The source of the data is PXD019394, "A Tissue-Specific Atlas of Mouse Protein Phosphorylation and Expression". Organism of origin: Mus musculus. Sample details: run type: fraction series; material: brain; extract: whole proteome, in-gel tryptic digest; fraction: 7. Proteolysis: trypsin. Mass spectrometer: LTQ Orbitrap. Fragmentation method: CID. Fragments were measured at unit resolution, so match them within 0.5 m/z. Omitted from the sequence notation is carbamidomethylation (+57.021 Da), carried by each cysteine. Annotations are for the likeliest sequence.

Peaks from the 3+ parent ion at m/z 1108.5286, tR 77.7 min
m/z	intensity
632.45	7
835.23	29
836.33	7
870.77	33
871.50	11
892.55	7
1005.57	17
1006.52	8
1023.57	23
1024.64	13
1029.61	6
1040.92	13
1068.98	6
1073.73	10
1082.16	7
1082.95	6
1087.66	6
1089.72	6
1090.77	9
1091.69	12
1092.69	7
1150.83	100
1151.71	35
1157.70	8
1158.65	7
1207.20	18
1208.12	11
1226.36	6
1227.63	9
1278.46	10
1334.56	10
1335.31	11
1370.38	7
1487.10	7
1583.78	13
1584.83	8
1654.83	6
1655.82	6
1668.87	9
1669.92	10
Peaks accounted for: {"1029.61": "y8", "870.77": "y15²⁺", "1150.83": "y20²⁺", "1023.57": "b10", "1583.78": "b15", "1654.83": "b16", "1487.10": "b27²⁺", "892.55": "b9-H2O", "1005.57": "b10-H2O", "1006.52": "b10-H2O isotope", "1024.64": "b10 isotope", "1584.83": "b15 isotope", "1655.82": "b16 isotope"}
Candidate: SLTTGETGYIPSNYVAPVDSIQ(deam)AEEWYFGK (0.30); or SLTTGETGYIPSNYVAPVDSIQAEEWYFGK isolated at M+1 (0.15); or SLTTGETGYIPSN(deam)YVAPVDSIQAEEWYFGK (0.10); or another sequence or form (0.45)
Precursor neutral mass: 3322.564 Da